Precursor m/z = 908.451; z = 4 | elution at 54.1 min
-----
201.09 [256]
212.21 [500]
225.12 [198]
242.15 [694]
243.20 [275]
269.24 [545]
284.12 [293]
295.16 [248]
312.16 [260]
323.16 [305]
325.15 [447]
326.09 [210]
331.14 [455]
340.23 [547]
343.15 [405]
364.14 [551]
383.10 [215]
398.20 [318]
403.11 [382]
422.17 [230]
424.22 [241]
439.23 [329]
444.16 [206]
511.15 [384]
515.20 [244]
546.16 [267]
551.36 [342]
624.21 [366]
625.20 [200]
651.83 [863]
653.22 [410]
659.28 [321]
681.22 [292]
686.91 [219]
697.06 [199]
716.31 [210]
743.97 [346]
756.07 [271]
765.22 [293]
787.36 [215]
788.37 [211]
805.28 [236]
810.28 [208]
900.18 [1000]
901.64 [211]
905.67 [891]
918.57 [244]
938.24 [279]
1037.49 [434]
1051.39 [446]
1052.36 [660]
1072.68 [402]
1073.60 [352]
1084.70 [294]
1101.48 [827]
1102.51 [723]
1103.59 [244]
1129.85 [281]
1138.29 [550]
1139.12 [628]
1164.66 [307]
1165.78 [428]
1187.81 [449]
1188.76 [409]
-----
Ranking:
1. LQTVAEYIPNGAVMADIGSDHAYLPC[Carbamidomethyl]YAVLNHK (prob. 90%)
Mods: carbamidomethylation on C26 | Elemental formula: C162H248N42O49S2 | Bonds covered: 13 of 32 | Protein match: tRNA (adenine(22)-N(1))-methyltransferase (trmK, P54471) | Precursor neutral mass: 3629.775 Da
Peak assignments:
225.12,b2-NH3
242.15,b2
284.12,y2
343.15,b3
398.20,y3
424.22,b4-H2O
511.15,y4
551.36,y9²⁺
681.22,y6
787.36,b7-H2O
805.28,b7
918.57,b8
1037.49,y18²⁺
1072.68,y19²⁺
1101.48,y9
1102.51,y9 M+1
1138.29,y20²⁺
1187.81,y21²⁺

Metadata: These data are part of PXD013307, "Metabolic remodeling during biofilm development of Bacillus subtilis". This one is from Bacillus subtilis subsp. subtilis NCIB 3610 = ATCC 6051 = DSM 10. Conditions of this sample: strain: NCIB 3610; material: pellicle biofilm cells; time: 32 h. Cleaved with trypsin. The fragmentation method was HCD. Expect fragment mass errors of up to 0.5 m/z.